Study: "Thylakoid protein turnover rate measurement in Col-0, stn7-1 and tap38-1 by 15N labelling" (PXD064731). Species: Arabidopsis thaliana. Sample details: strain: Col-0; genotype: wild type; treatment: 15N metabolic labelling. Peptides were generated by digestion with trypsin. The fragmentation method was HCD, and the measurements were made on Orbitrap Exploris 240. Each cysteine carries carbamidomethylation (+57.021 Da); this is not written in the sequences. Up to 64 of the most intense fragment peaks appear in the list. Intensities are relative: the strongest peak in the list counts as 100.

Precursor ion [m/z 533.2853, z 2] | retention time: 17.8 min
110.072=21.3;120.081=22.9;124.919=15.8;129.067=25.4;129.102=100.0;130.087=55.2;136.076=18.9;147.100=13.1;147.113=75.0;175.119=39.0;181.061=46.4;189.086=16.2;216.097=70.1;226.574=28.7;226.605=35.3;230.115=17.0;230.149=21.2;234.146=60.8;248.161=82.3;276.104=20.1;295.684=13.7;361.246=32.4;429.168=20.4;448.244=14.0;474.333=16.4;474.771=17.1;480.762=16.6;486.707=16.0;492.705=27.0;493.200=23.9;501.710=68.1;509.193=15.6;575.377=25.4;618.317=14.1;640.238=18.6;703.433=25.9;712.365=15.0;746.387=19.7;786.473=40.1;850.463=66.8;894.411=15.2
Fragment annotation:
* 129.102 = y1-18
* 248.161 = y2
* 147.113 = y1
* 216.097 = b2
* 850.463 = y7
* 130.087 = y1-17
* 786.473 = y7-64
* 361.246 = y3
* 703.433 = y6
* 575.377 = y5
* 230.149 = y2-18
* 480.762 = y8-18^2+
* 474.333 = y4
Possible identities:
#1 SQM(ox)QTIITK: almost certain
Modified residues: oxidation on M3
Elemental formula: C44H80N12O16S
Calculated mass: 1064.5536 Da
Precursor mass error: +2.3 ppm
Cleavages seen: 7 of 8
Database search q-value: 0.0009
Measured neutral mass: 1064.556 Da
Order taken from the database: S1-Q2